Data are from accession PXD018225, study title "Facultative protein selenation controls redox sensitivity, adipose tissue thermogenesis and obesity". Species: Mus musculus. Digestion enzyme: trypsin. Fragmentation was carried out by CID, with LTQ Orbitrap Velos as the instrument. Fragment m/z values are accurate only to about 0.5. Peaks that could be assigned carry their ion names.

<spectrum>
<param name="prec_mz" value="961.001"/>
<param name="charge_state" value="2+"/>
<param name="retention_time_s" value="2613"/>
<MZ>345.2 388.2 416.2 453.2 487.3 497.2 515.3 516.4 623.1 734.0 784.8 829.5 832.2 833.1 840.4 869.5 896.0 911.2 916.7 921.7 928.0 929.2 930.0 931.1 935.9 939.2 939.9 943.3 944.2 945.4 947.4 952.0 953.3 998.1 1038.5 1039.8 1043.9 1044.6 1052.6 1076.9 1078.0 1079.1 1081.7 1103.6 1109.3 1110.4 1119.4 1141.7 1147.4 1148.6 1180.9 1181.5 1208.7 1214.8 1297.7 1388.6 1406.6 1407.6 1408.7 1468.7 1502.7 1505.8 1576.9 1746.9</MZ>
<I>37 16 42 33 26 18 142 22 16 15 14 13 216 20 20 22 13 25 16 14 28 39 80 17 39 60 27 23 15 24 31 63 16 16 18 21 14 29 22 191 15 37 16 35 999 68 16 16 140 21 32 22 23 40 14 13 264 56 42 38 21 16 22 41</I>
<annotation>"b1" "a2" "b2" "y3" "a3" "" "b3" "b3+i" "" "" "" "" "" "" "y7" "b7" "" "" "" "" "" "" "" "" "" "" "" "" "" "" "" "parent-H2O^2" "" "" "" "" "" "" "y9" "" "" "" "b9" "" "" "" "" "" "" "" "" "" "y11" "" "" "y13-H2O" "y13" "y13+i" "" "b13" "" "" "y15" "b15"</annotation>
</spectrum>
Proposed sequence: (+229.16)-DAVPTGVLVTNGDYDR [0.99]
Cleavages seen: 8 of 15
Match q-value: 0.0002
Order not shown by the fragments: P4-T5, G6-V7, L8-V9, T10-D13, Y14-D15